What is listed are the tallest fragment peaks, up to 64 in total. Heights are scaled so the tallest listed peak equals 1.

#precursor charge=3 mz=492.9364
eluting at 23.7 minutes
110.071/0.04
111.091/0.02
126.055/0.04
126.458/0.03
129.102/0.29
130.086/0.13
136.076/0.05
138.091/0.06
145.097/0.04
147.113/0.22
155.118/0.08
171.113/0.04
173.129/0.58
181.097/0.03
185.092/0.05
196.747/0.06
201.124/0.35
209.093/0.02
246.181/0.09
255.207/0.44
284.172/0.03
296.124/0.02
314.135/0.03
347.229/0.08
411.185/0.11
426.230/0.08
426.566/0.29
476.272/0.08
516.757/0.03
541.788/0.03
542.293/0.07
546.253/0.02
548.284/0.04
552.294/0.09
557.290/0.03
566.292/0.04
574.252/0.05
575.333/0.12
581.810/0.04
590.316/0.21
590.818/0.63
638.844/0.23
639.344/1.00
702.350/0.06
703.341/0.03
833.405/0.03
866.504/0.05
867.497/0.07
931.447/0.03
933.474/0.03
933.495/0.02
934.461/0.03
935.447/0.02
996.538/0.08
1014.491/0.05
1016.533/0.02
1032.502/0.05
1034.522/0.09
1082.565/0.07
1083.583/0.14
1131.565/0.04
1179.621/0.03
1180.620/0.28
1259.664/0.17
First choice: VTPPSEYKVETVK
Chance of being right: 99%
PTMs: none
Calculated monoisotopic mass: 1475.7872 Da
Mass error: +0.1 ppm
Share of listed intensity explained: 43%
Cleavages seen: 9 of 12
Protein: DNA mismatch repair protein HSM3 N-terminal domain-containing protein (SMACR_09050, A0A8S8ZKG2)
Protein positions: 373-385
Measured neutral mass: 1475.787 Da
Order not fixed by the main ion series: V1-T2, S5-E6, Y7-K8
Matched peaks:
- y1, 147.11
- y2, 246.18
- y3, 347.23
- y4, 476.27
- y5, 575.33
- y7, 866.50
- y9, 1082.57
- y9++, 541.79
- y10, 1179.62
- y10++, 590.32
- y11++, 638.84
- y11+++, 426.23
- b2, 201.12
- y1-H2O, 129.10
- y1-NH3, 130.09
- y10-NH3++, 581.81
- y11-NH3, 1259.66
- a2, 173.13
- internal PSE-H2O, 296.12
- internal PSE, 314.14
- internal PPSE, 411.19
- internal PPSEY, 574.25
- internal PPSEYK, 702.35
- Imm-Y, 136.08

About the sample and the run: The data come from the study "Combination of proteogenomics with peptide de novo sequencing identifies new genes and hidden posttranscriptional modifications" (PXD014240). Source organism: Sordaria macrospora. Conditions of this sample: strain: R19027 (wild type); genotype: wild type; genome: PRJNA391581; material: mycelium; time: 7 days; medium: BMM liquid medium; method: trypsin digestion, pH 8. Proteolytic enzyme: trypsin.